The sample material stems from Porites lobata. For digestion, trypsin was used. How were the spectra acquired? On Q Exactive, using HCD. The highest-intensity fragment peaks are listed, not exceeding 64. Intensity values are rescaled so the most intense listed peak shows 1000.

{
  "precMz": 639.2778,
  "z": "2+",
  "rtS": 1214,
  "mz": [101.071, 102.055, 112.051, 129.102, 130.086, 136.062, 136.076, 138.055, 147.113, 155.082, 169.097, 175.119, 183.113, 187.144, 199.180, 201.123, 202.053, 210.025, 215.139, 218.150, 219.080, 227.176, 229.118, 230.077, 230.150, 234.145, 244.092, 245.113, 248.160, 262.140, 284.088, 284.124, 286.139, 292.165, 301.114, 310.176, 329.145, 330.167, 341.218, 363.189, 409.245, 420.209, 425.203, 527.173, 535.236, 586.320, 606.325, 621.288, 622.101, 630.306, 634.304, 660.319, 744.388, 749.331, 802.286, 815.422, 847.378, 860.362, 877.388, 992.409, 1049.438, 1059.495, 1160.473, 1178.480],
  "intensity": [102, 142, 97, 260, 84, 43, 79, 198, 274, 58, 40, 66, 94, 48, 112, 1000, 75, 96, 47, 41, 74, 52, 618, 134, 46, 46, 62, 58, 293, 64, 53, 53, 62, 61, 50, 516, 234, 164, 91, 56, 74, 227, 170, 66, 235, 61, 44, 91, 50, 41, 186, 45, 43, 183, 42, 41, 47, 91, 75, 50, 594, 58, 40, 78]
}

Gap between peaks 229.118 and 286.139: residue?
The gap is 57.021, which matches glycine (G), residue mass 57.021.

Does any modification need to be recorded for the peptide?
Yes, the peptide has deamidation on N8.

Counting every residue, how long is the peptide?
Number of residues: 12.

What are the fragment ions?
147.113 -> y1; 248.160 -> y2; 363.189 -> y3; 420.209 -> y4; 535.236 -> y5; 634.304 -> y6; 749.331 -> y7; 877.388 -> y8; 992.409 -> y9; 1049.438 -> y10; 1178.480 -> y11; 229.118 -> b2; 286.139 -> b3; 129.102 -> y1-H2O; 130.086 -> y1-NH3; 230.150 -> y2-H2O; 860.362 -> y8-NH3; 1160.473 -> y11-H2O; 201.123 -> a2; 244.092 -> DQ internal; 301.114 -> GDQ internal; 101.071 -> immonium Q; 102.055 -> immonium E

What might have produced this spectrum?
  VEGDQDVN[Deamidated]GDTK (prob. 99%)

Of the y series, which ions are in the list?
y1, y2, y3, y4, y5, y6, y7, y8, y9, y10 and y11.

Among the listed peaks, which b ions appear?
b2 and b3.